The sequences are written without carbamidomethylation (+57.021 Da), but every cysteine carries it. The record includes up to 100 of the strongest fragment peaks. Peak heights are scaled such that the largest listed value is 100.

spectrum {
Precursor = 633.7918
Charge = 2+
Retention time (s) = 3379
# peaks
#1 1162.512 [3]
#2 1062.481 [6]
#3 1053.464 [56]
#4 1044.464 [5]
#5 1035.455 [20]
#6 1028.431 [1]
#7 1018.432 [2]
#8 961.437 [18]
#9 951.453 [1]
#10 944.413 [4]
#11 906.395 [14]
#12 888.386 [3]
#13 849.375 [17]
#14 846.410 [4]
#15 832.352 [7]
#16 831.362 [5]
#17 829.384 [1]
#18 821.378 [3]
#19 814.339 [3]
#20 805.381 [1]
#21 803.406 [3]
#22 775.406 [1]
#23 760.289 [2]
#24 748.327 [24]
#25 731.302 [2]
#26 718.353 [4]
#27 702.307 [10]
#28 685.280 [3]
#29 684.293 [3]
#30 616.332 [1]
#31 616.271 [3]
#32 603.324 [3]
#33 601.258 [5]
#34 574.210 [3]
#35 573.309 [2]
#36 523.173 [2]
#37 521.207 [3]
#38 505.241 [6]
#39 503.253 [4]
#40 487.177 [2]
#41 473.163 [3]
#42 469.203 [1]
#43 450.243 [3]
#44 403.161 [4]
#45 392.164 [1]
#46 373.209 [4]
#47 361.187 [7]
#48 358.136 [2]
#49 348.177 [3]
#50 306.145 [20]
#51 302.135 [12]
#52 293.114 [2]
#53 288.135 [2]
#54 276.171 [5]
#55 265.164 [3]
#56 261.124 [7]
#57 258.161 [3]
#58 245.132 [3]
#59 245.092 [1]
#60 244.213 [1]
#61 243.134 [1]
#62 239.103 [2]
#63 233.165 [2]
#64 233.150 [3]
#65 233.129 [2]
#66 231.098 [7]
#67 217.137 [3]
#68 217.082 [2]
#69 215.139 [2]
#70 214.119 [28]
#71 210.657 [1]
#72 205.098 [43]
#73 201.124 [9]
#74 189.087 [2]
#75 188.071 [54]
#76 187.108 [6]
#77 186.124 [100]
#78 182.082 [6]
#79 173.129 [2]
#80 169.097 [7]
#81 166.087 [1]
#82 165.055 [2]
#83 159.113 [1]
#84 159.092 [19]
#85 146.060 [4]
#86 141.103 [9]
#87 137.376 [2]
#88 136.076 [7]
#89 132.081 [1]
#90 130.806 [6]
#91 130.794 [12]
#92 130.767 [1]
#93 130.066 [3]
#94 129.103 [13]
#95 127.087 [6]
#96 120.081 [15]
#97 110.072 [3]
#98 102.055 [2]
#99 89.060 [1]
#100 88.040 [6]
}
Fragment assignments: 88.040 -> immonium D | 120.081 -> immonium F | 159.092 -> immonium W | 186.124 -> a2 | 189.087 -> internal DT-CO | 205.098 -> y1 | 214.119 -> b2 | 217.082 -> internal DT | 276.171 -> internal FK | 288.135 -> y2-H2O | 306.145 -> y2 | 358.136 -> internal NDQ | 361.187 -> b3 | 403.161 -> y3-H2O | 473.163 -> internal NDQD | 505.241 -> internal FKND | 603.324 -> b5 | 718.353 -> b6 | 760.289 -> y6-H2O | 829.384 -> b7-NH3 | 846.410 -> b7 | 888.386 -> y7-H2O | 906.395 -> y7 | 944.413 -> b8-NH3 | 961.437 -> b8 | 1035.455 -> y8-H2O | 1053.464 -> y8 | 1062.481 -> b9
Assignment: NVFKNDQDTW - very strong
PTMs: none
Calculated monoisotopic mass: 1265.5677 Da
Bond coverage: 7 of 9
Protein match: Heterogeneous nuclear ribonucleoprotein L (HNRNPL, P14866)
Protein's organism: Homo sapiens
Observed mass: 1265.569 Da

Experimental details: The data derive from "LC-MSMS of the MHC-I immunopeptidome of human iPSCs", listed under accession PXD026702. Taxon: Homo sapiens. Sample conditions: strain: Fibro-iPSC; material: cells; treatment: interferon gamma; dose: 40 ng/mL; time: 72 hours; extract: MHC class I immunoprecipitation (W6/32). Undigested sample; no protease applied. Recorded on Q Exactive HF.